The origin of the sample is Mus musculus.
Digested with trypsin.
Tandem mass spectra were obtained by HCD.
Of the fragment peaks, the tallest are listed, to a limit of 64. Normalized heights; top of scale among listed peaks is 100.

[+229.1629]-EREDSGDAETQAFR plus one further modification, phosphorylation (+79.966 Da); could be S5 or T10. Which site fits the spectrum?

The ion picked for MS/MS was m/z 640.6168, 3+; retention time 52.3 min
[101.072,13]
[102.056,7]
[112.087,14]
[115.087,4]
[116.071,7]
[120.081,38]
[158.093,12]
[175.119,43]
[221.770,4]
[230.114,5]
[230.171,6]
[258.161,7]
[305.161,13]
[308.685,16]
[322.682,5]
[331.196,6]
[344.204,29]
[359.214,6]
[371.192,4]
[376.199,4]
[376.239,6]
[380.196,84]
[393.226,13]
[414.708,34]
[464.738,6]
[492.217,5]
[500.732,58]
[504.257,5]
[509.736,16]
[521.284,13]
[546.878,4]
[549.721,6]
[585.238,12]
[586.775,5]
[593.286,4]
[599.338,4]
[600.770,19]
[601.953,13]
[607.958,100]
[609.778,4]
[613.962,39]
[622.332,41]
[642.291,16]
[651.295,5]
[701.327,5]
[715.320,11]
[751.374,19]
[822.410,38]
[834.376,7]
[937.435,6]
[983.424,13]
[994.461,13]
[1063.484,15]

The ions y5 at 622.332, y6 at 751.374 and y7 at 822.410 fit S5 and not T10. Assigned site S5: [+229.1629]-EREDS[+79.9663]GDAETQAFR.

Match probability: 99%
Marked peaks:
Q immonium: 101.072
E immonium: 102.056
R-17 immonium: 112.087
F immonium: 120.081
y1-17: 158.093
y1: 175.119
internal-TQ: 230.114
tag ion: 230.171
b2(2+): 258.161
y2-17: 305.161
b3(2+): 322.682
b1: 359.214
b4-18(2+): 371.192
y3-17: 376.199
b4(2+): 380.196
y3: 393.226
b5-98(2+): 414.708
b7-98(2+): 500.732
y4-17: 504.257
y4: 521.284
b7(2+): 549.721
b8(2+): 585.238
b9-98(2+): 600.770
prec-98(3+): 607.958
y5: 622.332
b10-98(2+): 651.295
b11-98(2+): 715.320
y6: 751.374
y7: 822.410
y8: 937.435
y9: 994.461
y10-98: 1063.484